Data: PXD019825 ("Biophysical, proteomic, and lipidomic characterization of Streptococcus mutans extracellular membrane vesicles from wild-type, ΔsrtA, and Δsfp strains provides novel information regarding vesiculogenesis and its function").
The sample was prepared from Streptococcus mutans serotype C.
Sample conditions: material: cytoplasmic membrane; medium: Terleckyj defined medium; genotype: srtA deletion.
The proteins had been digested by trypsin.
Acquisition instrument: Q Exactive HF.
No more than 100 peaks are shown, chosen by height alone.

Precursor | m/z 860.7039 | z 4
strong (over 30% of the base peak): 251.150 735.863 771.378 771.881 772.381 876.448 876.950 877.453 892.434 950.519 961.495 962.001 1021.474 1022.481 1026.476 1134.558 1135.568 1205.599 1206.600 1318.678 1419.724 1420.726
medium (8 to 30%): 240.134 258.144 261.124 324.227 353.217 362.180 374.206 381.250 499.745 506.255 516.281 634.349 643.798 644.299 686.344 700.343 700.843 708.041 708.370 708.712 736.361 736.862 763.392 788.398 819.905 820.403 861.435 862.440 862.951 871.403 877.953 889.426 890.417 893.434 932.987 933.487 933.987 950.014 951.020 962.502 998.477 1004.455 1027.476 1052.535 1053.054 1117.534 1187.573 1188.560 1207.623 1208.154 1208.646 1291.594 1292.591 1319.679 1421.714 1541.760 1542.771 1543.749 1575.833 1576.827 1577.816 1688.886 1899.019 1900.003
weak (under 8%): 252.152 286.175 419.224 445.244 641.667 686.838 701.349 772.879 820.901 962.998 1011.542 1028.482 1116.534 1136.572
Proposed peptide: HLEFFNTHPYIAAPILGVTLALEEEKSNGTK, 99%
PTMs: none | Error: +1.2 ppm | Bond coverage: 21 of 30 | Protein: PTS mannose/fructose/sorbose transporter family subunit IID (IGS65_009085, A0AAX1K2R3) | Protein positions: 61-91 | Protein's organism: Streptococcus mutans | Residues whose order the peaks leave open: H1-L2, E3-T7, P9-Y10, N28-K31
Peak annotations: 240.134 int. AAP, 251.150 b2, 252.152 b2 M+1, 258.144 int. EK, 261.124 int. PY, 286.175 int. TLA, 324.227 int. PIL, 353.217 int. IAAP, 362.180 b3-18, 374.206 int. PYI, 381.250 int. PILG, 419.224 y4, 445.244 int. PYIA, 506.255 y5, 516.281 int. PYIAA, 634.349 y6, 643.798 b10(2+), 644.299 b10(2+) M+1, 700.343 b11(2+), 700.843 b11(2+) M+1, 701.349 b11(2+) M+2, 708.041 b19(3+), 708.370 b19(3+) M+1, 735.863 b12(2+), 736.361 b12(2+) M+1, 736.862 b12(2+) M+2, 763.392 y7, 771.378 b13(2+), 771.881 b13(2+) M+1, 772.381 b13(2+) M+2, 772.879 b13(2+) M+3, 788.398 y15(2+), 819.905 b14(2+), 820.403 b14(2+) M+1, 820.901 b14(2+) M+2, 871.403 b7-18, 876.448 b15(2+), 876.950 b15(2+) M+1, 877.453 b15(2+) M+2, 877.953 b15(2+) M+3, 889.426 b7, 892.434 y8, 893.434 y8 M+1, 932.987 b16(2+), 933.487 b16(2+) M+1, 933.987 b16(2+) M+2, 950.014 y18(2+), 950.519 y18(2+) M+1, 951.020 y18(2+) M+2, 961.495 b17(2+), 962.001 b17(2+) M+1, 962.502 b17(2+) M+2, 962.998 b17(2+) M+3, 998.477 a8, 1004.455 y9-17, 1021.474 y9, 1022.481 y9 M+1, 1026.476 b8, 1027.476 b8 M+1, 1028.482 b8 M+2, 1052.535 b19-18(2+), 1053.054 b19-17(2+), 1116.534 y10-18, 1117.534 y10-17, 1134.558 y10, 1135.568 y10 M+1, 1136.572 y10 M+2, 1187.573 y11-18, 1188.560 y11-17, 1205.599 y11, 1206.600 y11 M+1, 1318.678 y12, 1319.679 y12 M+1, 1419.724 y13, 1420.726 y13 M+1, 1541.760 b13, 1542.771 b13 M+1, 1575.833 y15, 1576.827 y15 M+1, 1688.886 y16, 1899.019 y18